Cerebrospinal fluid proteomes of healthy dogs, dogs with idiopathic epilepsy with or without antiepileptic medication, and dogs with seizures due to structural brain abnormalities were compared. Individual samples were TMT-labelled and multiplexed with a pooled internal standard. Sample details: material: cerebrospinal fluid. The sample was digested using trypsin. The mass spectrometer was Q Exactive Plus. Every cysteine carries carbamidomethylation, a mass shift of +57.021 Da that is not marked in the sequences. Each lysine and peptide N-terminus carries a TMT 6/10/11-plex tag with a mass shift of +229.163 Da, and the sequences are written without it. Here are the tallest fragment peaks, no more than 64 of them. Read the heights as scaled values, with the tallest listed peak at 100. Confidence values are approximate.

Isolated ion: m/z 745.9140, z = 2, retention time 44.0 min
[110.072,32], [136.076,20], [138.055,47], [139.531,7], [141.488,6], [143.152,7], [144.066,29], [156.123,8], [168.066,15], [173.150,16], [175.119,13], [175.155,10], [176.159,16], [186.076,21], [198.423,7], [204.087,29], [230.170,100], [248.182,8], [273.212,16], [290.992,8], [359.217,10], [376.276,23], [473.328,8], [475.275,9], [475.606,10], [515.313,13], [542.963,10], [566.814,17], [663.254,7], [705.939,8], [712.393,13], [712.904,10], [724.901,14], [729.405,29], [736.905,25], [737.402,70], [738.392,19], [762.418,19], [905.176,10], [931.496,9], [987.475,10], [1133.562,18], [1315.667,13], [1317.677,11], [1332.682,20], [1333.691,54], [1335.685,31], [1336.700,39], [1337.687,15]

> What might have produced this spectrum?
ERVDEEQK (confidence 90%)

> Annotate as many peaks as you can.
ion	m/z
y1	376.276
y4	762.418
y7++	566.814
b1	359.217
b2	515.313
b4	729.405
b6	987.475
b4-NH3	712.393
p-H2O++	736.905
p-NH3++	737.402
cleaved tag	230.170

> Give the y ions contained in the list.
y1, y4 and y7.

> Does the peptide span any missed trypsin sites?
Cleavage was missed after R2, for a total of 1.

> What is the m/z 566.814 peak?
It is y7++ at m/z 566.814: the last 7 residues (RVDEEQK), charge 2+.